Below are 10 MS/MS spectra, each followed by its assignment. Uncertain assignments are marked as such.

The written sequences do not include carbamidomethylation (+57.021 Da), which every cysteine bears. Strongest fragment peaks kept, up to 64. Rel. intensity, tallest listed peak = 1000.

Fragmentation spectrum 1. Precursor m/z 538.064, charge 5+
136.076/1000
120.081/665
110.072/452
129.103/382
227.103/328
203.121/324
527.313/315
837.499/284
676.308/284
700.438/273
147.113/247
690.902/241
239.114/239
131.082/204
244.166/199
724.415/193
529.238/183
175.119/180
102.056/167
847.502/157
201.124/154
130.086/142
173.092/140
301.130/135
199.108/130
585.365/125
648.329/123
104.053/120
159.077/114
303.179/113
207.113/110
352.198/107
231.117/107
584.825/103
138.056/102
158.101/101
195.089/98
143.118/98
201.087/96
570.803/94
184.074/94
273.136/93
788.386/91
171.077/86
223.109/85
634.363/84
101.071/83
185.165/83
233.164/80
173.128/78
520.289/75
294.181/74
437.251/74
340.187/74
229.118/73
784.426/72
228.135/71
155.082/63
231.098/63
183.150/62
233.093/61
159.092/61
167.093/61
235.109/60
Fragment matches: none made
Assignment: no reliable match

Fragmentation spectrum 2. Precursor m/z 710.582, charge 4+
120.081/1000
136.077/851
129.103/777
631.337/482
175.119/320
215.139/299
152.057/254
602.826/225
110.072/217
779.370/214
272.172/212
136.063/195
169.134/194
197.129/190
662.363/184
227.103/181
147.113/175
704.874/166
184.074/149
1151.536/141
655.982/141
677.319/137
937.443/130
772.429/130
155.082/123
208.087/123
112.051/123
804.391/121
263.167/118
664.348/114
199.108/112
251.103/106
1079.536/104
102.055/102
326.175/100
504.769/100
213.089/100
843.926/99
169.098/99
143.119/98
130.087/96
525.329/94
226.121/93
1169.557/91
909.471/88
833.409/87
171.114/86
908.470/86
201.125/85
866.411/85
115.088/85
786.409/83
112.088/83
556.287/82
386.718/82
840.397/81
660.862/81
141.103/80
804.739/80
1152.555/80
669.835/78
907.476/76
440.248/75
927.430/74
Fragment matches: none made
Assignment: unknown

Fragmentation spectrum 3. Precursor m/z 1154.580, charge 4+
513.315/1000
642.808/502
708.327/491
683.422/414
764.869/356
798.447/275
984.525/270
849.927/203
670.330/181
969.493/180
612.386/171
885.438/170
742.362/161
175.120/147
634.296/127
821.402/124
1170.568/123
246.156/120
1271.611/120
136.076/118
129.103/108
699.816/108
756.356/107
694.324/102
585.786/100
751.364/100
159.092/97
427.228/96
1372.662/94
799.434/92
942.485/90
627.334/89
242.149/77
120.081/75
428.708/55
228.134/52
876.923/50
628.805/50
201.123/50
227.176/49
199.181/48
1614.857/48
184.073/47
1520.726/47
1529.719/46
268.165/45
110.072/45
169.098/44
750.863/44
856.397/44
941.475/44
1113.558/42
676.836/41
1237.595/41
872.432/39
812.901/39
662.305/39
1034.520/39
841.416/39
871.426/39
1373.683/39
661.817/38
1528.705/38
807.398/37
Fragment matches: none made
Assignment: unknown

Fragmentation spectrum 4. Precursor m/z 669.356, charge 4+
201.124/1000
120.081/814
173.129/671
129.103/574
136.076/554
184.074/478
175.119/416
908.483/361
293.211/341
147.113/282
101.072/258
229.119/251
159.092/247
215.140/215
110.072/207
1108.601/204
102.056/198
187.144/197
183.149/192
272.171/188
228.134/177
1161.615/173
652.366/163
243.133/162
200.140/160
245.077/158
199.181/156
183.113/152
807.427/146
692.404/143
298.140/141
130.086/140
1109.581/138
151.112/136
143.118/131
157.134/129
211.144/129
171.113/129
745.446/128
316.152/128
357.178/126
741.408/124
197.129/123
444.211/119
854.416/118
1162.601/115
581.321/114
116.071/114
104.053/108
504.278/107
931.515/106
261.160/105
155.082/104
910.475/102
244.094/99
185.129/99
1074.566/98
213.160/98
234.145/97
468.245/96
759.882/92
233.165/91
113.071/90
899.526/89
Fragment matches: none made
Assignment: not identified

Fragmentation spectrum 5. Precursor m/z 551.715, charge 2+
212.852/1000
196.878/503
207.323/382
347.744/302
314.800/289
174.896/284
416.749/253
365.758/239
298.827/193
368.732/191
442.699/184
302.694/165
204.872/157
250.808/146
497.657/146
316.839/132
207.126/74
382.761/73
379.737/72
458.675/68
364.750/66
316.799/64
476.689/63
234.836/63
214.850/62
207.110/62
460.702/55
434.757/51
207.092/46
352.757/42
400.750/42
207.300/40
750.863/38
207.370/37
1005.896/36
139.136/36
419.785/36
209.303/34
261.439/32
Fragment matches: none made
Assignment: not identified

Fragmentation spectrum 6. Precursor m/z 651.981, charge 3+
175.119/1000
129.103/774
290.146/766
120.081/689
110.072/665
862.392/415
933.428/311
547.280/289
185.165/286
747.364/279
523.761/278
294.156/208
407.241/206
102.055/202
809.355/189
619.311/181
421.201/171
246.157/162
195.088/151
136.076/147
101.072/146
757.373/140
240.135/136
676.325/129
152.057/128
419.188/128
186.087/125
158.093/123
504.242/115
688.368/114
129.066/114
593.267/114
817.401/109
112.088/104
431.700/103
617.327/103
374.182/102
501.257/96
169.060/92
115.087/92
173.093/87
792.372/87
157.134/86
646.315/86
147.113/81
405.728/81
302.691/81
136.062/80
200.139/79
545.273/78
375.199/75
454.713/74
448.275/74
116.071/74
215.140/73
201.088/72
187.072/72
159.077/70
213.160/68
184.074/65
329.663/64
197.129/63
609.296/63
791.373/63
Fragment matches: {"y1 +R": 175.12, "y3 +DE": 419.19, "y4 +K": 547.28, "y8++": 523.76, "y1-NH3": 158.09, "imm. Q": 101.07, "imm. E": 102.06, "imm. R-NH3": 112.09, "imm. F": 120.08}
Assignment: FDTQDVTTVREDKDER
How sure: long shot

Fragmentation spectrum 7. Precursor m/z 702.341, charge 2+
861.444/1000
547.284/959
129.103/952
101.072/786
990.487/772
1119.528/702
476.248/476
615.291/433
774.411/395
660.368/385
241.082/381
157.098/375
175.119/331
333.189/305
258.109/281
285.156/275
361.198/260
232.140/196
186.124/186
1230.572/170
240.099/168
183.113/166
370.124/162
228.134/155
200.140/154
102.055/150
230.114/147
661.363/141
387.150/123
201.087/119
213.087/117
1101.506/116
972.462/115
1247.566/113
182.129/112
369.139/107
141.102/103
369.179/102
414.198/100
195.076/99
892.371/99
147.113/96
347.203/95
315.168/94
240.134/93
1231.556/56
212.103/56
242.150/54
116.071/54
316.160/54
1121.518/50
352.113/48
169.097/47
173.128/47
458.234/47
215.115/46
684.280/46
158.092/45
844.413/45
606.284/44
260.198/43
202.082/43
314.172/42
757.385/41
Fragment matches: none made
Assignment: no reliable match

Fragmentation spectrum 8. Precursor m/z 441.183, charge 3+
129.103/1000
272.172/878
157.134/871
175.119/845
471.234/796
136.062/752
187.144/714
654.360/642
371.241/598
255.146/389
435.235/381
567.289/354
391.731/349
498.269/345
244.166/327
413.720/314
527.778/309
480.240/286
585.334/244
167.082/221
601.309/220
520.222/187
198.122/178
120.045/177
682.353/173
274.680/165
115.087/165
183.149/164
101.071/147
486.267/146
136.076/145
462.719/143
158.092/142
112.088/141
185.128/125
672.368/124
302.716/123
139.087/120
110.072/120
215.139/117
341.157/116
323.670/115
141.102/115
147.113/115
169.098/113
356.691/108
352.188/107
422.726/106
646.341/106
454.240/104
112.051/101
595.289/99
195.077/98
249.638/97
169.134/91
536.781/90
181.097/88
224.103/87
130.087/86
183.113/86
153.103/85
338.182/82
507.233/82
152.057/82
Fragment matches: none made
Assignment: not identified

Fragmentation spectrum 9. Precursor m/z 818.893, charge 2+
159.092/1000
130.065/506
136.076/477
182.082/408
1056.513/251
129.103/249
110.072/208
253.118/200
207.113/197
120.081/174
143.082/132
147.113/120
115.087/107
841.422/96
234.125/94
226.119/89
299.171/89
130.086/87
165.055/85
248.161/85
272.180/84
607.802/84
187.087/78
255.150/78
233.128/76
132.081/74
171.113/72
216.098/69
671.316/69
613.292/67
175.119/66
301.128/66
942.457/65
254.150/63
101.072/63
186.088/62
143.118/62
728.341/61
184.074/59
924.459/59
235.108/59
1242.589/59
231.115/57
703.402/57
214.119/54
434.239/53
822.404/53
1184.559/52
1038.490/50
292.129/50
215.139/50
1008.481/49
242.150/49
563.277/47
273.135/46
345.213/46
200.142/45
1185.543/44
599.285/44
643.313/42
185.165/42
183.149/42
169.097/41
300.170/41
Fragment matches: none made
Assignment: unknown

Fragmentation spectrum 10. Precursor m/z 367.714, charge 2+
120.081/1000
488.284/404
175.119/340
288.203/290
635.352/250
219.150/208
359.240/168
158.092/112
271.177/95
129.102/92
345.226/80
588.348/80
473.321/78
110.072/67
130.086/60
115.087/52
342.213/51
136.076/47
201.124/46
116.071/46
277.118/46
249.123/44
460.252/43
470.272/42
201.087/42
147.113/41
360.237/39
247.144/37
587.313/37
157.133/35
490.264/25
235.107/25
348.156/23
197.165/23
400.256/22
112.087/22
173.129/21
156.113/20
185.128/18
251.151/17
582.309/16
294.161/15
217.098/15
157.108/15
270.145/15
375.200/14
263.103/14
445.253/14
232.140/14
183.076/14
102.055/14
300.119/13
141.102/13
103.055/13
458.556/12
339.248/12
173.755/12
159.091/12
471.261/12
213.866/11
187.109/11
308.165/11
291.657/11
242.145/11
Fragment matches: {"y1 +K": 147.11, "y5": 488.28, "y6 +F": 635.35, "b2 +VF": 247.14, "y1-H2O": 129.10, "y1-NH3": 130.09, "y5-NH3": 471.26, "a2": 219.15, "imm. F": 120.08}
Assignment: VFGGNLK
How sure: long shot

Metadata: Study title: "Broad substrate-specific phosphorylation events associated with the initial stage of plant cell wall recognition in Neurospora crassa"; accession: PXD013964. The origin of the sample is Neurospora crassa. Digestion protease: trypsin. MS used: Q Exactive.